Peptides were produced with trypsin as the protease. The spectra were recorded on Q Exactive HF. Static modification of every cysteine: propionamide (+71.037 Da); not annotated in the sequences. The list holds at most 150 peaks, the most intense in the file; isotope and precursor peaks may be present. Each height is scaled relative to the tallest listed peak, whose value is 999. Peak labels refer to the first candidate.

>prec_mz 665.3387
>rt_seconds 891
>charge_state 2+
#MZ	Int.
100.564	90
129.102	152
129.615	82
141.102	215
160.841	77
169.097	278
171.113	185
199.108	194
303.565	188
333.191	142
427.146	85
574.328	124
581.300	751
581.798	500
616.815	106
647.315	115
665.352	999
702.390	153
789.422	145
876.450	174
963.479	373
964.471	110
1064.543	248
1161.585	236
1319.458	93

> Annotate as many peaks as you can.
141.102: a2
169.097: b2
171.113: internal AV
199.108: internal PT
333.191: y3
574.328: y6
581.300: y12++
581.798: y12++ M+1
616.815: y13++
702.390: y7
789.422: y8
876.450: y9
963.479: y10
1064.543: y11
1161.585: y12

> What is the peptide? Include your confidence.
PAPTSSSQAAVSAR (almost certain, 99%)

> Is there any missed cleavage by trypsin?
No missed cleavages.